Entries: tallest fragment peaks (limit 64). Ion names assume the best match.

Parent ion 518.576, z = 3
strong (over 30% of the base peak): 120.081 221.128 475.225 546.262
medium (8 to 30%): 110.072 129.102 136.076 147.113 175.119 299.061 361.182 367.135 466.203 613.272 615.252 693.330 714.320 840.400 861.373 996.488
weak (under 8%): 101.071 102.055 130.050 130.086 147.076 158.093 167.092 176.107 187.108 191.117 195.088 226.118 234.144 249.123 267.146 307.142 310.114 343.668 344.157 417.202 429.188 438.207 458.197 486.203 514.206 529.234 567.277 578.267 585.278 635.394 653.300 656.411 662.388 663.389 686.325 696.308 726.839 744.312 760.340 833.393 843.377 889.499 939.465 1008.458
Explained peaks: 175.119 [y1 +R]; 361.182 [y3 +GE]; 475.225 [y4 +N]; 546.262 [y5 +A]; 693.330 [y6 +F]; 840.400 [y7 +F]; 939.465 [y8 +V]; 996.488 [y9 +G]; 567.277 [y10++ +H]; 653.300 [y12++ +DG]; 726.839 [y13++ +F]; 249.123 [b2 +TF]; 615.252 [b6]; 714.320 [b7 +V]; 1008.458 [b9 +FF]; 158.093 [y1-NH3]; 344.157 [y3-NH3]; 458.197 [y4-NH3]; 529.234 [y5-NH3]; 696.308 [b7-H2O]; 843.377 [b8-H2O]; 221.128 [a2]; 686.325 [a7]; 167.092 [internal GH-CO]; 195.088 [internal GH]; 310.114 [internal DGH]; 367.135 [internal DGHG]; 102.055 [immonium E]; 110.072 [immonium H]; 120.081 [immonium F]
Possible peptides:
  TFDGHGVFFANGER, probability 99%
Modified residues: none; Molecular formula: C70H96N20O21; Calculated monoisotopic mass: 1552.7059 Da; Share of listed intensity explained: 71%; Bonds covered: 11 of 13; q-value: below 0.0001; Source protein: Cytochrome P450 2S1 (Cyp2s1, Q9DBX6); Location: 111-124; Order not shown by the fragments: D3-G4, G12-E13

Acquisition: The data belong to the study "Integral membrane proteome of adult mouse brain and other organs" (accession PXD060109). The sample originates from Mus musculus. The sample: genotype: wild type; material: lung; extract: integral membrane fraction (carbonate-extracted); time: adult. Digested with trypsin.